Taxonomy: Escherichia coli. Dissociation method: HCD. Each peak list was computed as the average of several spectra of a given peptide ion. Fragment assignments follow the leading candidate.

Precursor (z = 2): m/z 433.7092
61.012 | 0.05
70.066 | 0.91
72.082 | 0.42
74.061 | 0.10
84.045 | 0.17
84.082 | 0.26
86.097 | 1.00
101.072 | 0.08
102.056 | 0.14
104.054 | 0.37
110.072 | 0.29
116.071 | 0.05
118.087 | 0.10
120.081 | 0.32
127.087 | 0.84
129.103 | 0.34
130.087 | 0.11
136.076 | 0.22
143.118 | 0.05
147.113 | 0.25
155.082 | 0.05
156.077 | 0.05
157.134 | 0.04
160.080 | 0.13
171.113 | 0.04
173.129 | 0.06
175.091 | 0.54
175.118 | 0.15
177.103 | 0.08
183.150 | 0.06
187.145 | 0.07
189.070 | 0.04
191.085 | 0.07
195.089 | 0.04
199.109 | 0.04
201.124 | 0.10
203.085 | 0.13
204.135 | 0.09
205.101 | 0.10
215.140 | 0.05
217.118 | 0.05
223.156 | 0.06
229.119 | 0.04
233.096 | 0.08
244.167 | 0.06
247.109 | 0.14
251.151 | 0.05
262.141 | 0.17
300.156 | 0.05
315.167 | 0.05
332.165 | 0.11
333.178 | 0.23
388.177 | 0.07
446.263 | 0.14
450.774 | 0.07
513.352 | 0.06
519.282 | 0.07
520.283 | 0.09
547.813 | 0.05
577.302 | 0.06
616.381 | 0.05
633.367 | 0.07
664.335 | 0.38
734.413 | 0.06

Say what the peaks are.
147.11 y1; 262.14 y2; 333.18 y3; 446.26 y4; 577.30 y5; 664.34 y6; 203.09 b2; 129.10 y1-H2O; 130.09 y1-NH3; 315.17 y3-H2O; 175.09 a2; 300.16 int LAD; 332.17 int SML; 84.08 K-NH3 immonium; 86.10 L/I immonium; 104.05 M immonium

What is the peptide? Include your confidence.
AMSMLADK, 0.99

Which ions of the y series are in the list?
y1, y2, y3, y4, y5 and y6.

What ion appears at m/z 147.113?
The m/z 147.113 peak is y1, meaning the last residue (K), charge 1+.

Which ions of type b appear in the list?
b2.

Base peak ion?
The signal at m/z 86.097 is annotated L/I immonium: the immonium ion of leucine or isoleucine.